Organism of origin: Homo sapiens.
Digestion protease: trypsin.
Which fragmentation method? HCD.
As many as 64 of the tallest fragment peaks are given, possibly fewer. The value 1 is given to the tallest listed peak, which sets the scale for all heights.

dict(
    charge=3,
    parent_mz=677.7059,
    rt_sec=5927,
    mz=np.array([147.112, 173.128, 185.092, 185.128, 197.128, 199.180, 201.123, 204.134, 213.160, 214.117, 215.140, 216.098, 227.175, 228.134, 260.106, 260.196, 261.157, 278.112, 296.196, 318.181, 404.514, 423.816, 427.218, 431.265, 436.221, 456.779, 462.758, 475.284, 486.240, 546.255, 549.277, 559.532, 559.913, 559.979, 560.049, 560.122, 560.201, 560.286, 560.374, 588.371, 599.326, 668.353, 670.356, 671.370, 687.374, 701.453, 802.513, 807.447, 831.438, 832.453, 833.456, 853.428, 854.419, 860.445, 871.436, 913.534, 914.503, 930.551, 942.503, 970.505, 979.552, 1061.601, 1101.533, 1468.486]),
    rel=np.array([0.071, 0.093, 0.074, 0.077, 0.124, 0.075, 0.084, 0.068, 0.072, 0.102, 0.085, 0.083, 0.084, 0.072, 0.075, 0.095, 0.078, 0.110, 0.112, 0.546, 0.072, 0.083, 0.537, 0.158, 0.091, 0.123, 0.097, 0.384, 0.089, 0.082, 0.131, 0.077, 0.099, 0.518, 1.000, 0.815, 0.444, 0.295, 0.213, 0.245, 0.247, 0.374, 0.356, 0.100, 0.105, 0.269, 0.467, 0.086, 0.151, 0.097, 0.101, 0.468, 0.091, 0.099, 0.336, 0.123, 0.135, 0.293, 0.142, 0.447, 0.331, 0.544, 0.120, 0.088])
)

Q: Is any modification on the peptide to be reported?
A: Modifications to report: none.

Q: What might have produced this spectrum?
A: RNSQLANSVMQTLLSQLK
Probability correct: 0.99
Other candidates: none close

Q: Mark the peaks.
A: 147.112 is y1; 173.128 is internal-LS-CO; 185.128 is internal-LA; 197.128 is internal-TL-H2O; 199.180 is internal-LL-CO; 201.123 is internal-LS; 215.140 is internal-TL; 216.098 is internal-SQ; 227.175 is internal-LL; 260.106 is internal-MQ; 260.196 is y2; 427.218 is b8-H2O 2+; 436.221 is b8 2+; 456.779 is y8-H2O 2+; 475.284 is y4; 486.240 is b4; 588.371 is y5; 599.326 is b5; 670.356 is b6; 701.453 is y6; 802.513 is y7; 853.428 is b8-H2O; 854.419 is b8-NH3; 871.436 is b8; 913.534 is y8-NH3; 930.551 is y8; 942.503 is a9; 970.505 is b9; 1061.601 is y9; 1101.533 is b10

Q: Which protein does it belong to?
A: Fanconi anemia group I protein (FANCI, Q9NVI1), residues 615 to 632.